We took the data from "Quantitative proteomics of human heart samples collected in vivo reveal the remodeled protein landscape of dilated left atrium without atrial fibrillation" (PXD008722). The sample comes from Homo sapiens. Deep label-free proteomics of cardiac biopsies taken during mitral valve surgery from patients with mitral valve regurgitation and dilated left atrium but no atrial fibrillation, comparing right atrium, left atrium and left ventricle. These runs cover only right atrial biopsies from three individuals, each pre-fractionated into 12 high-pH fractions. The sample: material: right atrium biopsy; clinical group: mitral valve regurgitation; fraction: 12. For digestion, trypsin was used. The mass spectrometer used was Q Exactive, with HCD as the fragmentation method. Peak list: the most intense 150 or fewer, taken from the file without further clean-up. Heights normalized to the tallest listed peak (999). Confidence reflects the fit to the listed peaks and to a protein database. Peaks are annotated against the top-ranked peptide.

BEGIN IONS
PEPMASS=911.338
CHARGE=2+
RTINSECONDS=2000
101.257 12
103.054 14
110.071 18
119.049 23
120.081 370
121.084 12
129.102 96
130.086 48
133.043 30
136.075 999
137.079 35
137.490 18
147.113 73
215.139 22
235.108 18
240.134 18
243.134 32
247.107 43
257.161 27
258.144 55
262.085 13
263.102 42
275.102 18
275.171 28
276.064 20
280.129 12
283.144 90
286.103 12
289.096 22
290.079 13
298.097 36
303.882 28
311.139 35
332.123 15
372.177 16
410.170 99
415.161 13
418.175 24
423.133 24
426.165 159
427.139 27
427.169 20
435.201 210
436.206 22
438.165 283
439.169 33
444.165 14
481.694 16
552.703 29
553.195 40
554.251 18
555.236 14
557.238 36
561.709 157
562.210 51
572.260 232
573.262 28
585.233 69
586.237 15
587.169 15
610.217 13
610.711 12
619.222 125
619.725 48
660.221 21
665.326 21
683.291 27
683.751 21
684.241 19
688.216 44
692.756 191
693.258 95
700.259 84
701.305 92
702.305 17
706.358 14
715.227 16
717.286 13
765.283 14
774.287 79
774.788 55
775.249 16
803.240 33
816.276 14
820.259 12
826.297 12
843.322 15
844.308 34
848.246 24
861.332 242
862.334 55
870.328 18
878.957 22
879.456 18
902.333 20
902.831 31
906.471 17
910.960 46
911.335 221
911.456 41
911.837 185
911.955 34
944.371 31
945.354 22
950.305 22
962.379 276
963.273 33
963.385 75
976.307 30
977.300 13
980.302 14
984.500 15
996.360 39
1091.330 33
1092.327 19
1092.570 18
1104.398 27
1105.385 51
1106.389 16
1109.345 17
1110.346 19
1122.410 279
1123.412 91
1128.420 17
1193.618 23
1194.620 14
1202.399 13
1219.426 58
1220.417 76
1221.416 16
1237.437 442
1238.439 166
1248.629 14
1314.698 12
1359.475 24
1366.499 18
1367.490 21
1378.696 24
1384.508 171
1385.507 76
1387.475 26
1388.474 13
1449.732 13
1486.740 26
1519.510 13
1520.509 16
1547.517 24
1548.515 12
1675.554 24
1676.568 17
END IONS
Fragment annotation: 147.113 y1; 275.171 y2; 435.201 y3; 572.260 y4; 701.305 y5; 861.332 y6; 962.379 y7; 481.694 y7^2+; 1122.410 y8; 561.709 y8^2+; 1237.437 y9; 619.222 y9^2+; 1384.508 y10; 692.756 y10^2+; 774.287 y11^2+; 275.102 b2; 438.165 b3; 585.233 b4; 700.259 b5; 1387.475 b10; 1675.554 b12; 129.102 y1-18; 130.086 y1-17; 257.161 y2-18; 258.144 y2-17; 418.175 y3-17; 554.251 y4-18; 555.236 y4-17; 683.291 y5-18; 843.322 y6-18; 844.308 y6-17; 944.371 y7-18; 945.354 y7-17; 1104.398 y8-18; 1105.385 y8-17; 552.703 y8-18^2+; 553.195 y8-17^2+; 1219.426 y9-18; 1220.417 y9-17; 610.217 y9-18^2+; 1366.499 y10-18; 1367.490 y10-17; 683.751 y10-18^2+; 684.241 y10-17^2+; 765.283 y11-18^2+; 247.107 a2; 410.170 a3; 557.238 a4; 1359.475 a10; 902.333 parent-18^2+; 911.335 parent^2+; 235.108 int. FD-28; 262.085 int. C[+57.0215]T; 263.102 int. FD; 276.064 int. DC[+57.0215]; 283.144 int. YF-28; 289.096 int. C[+57.0215]Q; 290.079 int. C[+57.0215]E; 298.097 int. HC[+57.0215]; 311.139 int. YF; 423.133 int. FDC[+57.0215]; 426.165 int. YFD; 427.139 int. C[+57.0215]EH; 587.169 int. C[+57.0215]EHC[+57.0215]; 110.071 imm H; 120.081 imm F; 133.043 imm C(cam); 136.075 imm Y; 121.084 imm F isotope; 137.079 imm Y isotope; 427.169 int. YFD isotope; 436.206 y3 isotope; 439.169 b3 isotope; 562.210 y8^2+ isotope; 573.262 y4 isotope; 586.237 b4 isotope; 619.725 y9^2+ isotope; 693.258 y10^2+ isotope; 702.305 y5 isotope; 774.788 y11^2+ isotope; 862.334 y6 isotope; 902.831 parent-18^2+ isotope; 911.837 parent^2+ isotope; 963.385 y7 isotope; 1106.389 y8-17 isotope; 1123.412 y8 isotope; 1221.416 y9-17 isotope; 1238.439 y9 isotope; 1385.507 y10 isotope; 1388.474 b10 isotope; 1676.568 b12 isotope
Possible sequences:
- [-17.0265]-QYYFDC[+57.0215]TC[+57.0215]EHC[+57.0215]QK | 99%
PTMs: cyclisation to pyroglutamate on the N-terminus, carbamidomethylation on C6, carbamidomethylation on C8 and carbamidomethylation on C11
Theoretical neutral mass: 1820.6593 Da
Share of listed intensity explained: 86%
Bonds covered: 11 of 12
Order not fixed by the main ion series: Q1-Y2